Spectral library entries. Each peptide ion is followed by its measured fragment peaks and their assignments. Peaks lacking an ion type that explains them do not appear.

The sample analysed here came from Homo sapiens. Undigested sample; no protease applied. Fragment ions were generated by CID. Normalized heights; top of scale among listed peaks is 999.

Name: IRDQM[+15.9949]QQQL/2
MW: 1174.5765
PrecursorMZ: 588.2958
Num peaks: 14
242.150 121 y2-H2O
270.191 122 b2
450.205 99 b7-NH3++
513.274 93 b4
513.743 128 b8-H2O++
514.236 264 b8-NH3++
522.748 999 b8++
547.226 140 internal RDQM[+15.9949]
579.291 97 parent-H2O++
579.780 85 parent-NH3++
660.312 99 b5
788.372 166 b6
906.395 116 y7
916.428 407 b7
Estimated confidence: 99%

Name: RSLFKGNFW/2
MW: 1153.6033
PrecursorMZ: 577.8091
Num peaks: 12
205.097 106 y1
319.139 59 internal GNF
352.165 325 y2
357.223 151 b3
466.759 280 b8-H2O++
467.253 318 b8-NH3++
475.768 141 b8++
504.292 999 b4
632.388 730 b5
786.429 81 b7-NH3
803.451 209 b7
998.507 70 y8
Estimated confidence: 99%

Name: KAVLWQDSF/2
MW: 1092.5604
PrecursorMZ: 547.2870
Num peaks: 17
166.086 83 y1
253.118 98 y2
299.207 103 b3
350.135 111 y3-H2O
412.290 572 b4
464.748 271 b8++
478.191 93 y4-H2O
496.201 655 y4
598.371 999 b5
664.270 92 y5-H2O
682.282 635 y5
726.429 268 b6
777.354 112 y6-H2O
795.367 798 y6
841.452 109 b7
894.434 81 y7
928.488 858 b8
Estimated confidence: 99%

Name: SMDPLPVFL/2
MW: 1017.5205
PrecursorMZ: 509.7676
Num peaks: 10
279.170 257 y2
334.107 59 b3
475.291 999 y4
516.248 39 a5
544.244 936 b5
641.297 23 b6
685.427 67 y6
740.364 355 b7
800.455 37 y7
887.431 304 b8
Estimated confidence: 99%

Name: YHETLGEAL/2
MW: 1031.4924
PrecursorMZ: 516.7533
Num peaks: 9
203.139 257 y2
389.202 75 y4
435.222 59 y8++
442.202 270 b8-H2O++
451.204 908 b8++
644.303 216 b5
701.328 85 b6
830.367 751 b7
901.400 999 b8
Estimated confidence: 99%